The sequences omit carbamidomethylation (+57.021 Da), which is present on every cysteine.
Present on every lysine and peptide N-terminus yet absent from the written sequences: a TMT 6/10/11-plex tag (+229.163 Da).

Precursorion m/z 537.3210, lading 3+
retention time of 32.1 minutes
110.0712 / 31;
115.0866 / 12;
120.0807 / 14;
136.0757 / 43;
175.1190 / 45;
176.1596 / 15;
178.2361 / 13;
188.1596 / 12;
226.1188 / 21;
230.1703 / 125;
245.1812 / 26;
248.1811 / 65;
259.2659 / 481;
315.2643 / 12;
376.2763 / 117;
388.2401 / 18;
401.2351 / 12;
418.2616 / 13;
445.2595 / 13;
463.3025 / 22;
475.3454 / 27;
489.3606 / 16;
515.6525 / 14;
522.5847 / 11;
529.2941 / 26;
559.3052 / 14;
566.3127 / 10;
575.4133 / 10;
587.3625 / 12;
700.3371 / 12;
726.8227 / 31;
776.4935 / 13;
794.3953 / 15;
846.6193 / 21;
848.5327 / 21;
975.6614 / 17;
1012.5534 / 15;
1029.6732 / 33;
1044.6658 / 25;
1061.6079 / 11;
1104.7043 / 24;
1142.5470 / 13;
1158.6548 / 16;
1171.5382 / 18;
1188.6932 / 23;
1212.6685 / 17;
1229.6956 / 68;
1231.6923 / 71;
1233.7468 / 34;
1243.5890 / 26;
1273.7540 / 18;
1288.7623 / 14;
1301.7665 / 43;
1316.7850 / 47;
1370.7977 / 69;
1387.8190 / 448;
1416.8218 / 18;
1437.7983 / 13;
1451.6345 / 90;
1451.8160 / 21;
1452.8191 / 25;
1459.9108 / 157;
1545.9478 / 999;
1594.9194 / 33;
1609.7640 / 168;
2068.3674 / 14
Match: M(ox)EEELKK
Assignment confidence: 0.90
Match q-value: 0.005 | Order taken from the database: L5-K6
Labelled peaks:
m/z 230.1703: tag ion
m/z 376.2763: y(1)
m/z 700.3371: b(4)-64
m/z 846.6193: y(3)
m/z 975.6614: y(4)
m/z 1104.7043: y(5)
m/z 1233.7468: y(6)

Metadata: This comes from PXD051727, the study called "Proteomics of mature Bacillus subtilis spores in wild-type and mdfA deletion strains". The sample was obtained from Bacillus subtilis PY79. Proteins were cut into peptides with trypsin. The mass spectrometer used for acquisition was Orbitrap Fusion.